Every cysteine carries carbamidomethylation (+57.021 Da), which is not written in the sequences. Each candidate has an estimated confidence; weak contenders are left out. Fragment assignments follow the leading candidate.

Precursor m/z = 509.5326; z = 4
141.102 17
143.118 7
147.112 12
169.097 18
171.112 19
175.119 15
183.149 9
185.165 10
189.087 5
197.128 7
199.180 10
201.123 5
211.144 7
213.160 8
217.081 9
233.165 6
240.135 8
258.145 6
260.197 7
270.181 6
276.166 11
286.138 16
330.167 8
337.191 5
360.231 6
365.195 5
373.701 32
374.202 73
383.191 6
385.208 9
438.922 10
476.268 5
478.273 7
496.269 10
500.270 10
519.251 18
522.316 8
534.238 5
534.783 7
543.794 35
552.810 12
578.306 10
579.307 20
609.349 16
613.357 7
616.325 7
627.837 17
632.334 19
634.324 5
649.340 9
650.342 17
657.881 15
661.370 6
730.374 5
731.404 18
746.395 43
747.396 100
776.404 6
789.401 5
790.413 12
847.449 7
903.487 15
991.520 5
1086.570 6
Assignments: y15^2 = 747.396, y6 = 746.395, y10^2 = 543.794, y6^2 = 373.701, y11^2 = 579.307, y12^2 = 627.837, y5 = 609.349, y1 = 175.119, b2 = 217.081, b3 = 330.167, y4 = 522.316, int APA = 240.135, b6 = 613.357, y7 = 847.449, y10-18^2 = 534.783, y10 = 1086.570, y6-17^2 = 365.195, a2 = 189.087
ID: SELVLAPAPAPAATHSPLHR
Estimated probability: 99%
Also possible: none
Explained intensity: 41% | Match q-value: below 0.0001 | Residues whose order the peaks leave open: S1-E2, V4-L5, P7-A8, P11-A13, P17-H19

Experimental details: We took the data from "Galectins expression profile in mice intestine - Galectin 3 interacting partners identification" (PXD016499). The sample was obtained from Mus musculus. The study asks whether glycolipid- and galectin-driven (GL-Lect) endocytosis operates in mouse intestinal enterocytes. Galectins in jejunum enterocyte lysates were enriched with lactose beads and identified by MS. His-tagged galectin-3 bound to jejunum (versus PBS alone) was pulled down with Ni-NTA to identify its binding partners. The sample: strain: C57BL/6; material: jejunum enterocytes. Digestion enzyme: trypsin. Method used for fragmentation: HCD.